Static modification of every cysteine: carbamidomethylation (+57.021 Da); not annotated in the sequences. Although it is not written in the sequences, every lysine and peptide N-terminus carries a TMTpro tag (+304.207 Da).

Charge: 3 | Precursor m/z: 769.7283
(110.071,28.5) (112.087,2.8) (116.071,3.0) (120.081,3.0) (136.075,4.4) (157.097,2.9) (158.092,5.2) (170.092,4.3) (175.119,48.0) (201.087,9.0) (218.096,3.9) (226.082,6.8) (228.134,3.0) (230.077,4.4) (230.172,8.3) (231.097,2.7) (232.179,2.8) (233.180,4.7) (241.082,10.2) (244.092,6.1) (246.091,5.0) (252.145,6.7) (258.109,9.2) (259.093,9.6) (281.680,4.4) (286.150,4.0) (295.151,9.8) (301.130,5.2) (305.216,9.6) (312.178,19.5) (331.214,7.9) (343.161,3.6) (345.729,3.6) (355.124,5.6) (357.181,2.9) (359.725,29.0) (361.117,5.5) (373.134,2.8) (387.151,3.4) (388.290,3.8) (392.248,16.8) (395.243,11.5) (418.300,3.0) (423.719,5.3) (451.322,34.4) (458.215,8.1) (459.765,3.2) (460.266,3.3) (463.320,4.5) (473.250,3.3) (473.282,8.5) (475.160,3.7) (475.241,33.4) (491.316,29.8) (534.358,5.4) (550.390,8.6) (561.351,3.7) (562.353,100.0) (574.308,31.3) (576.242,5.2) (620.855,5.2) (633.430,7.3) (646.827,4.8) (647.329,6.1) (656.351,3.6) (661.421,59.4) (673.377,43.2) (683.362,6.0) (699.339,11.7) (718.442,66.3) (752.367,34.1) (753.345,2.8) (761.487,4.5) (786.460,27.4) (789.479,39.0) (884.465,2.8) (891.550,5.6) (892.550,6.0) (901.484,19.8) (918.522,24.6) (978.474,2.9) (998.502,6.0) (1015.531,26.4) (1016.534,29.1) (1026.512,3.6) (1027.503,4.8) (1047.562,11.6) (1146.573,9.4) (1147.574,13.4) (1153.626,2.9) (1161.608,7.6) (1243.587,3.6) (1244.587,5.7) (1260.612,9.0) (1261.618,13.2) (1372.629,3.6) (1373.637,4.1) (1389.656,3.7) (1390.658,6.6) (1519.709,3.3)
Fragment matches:
175.119,y1 +R
312.178,y2 +H
475.241,y3 +Y
574.308,y4 +V
673.377,y5 +V
786.460,y6 +I
901.484,y7 +D
1015.531,y8 +N
1146.573,y9 +M
1260.612,y10 +N
1389.656,y11 +E
392.248,b1 +S
491.316,b2 +V
562.353,b3 +A
661.421,b4 +V
718.442,b5 +G
789.479,b6 +A
918.522,b7 +E
1047.562,b8 +E
1161.608,b9 +N
158.092,y1-NH3
295.151,y2-NH3
458.215,y3-NH3
656.351,y5-NH3
884.465,y7-NH3
998.502,y8-NH3
1243.587,y10-NH3
1372.629,y11-NH3
463.320,a2
534.358,a3
633.430,a4
761.487,a6
157.097,int. VG
201.087,int. AE
218.096,int. NM-CO
226.082,int. EN-H2O
228.134,int. AVG
230.077,int. ND
231.097,int. EE-CO
241.082,int. EE-H2O
244.092,int. EN
246.091,int. NM
258.109,int. GAE
259.093,int. EE
301.130,int. YH
343.161,int. NDI
355.124,int. EEN-H2O
361.117,int. MND
373.134,int. EEN
387.151,int. GAEE
475.160,int. NMND
110.071,imm H
112.087,imm R-NH3
136.075,imm Y
305.216,cleaved tag
1016.534,y8+i
1261.618,y10+i
1373.637,y11-NH3+i
Putative peptide: SVAVGAEENMNDIVVYHR 0.99
PTMs: only the fixed ones
Mass error: -0.8 ppm
Intensity explained: 74%
Bond coverage: 17 of 17
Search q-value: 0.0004
Taxon: Homo sapiens
Measured neutral mass: 2306.163 Da

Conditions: The biological material was derived from Homo sapiens. Sample details: material: cells. Digestion was done with trypsin. Fragmentation type: HCD.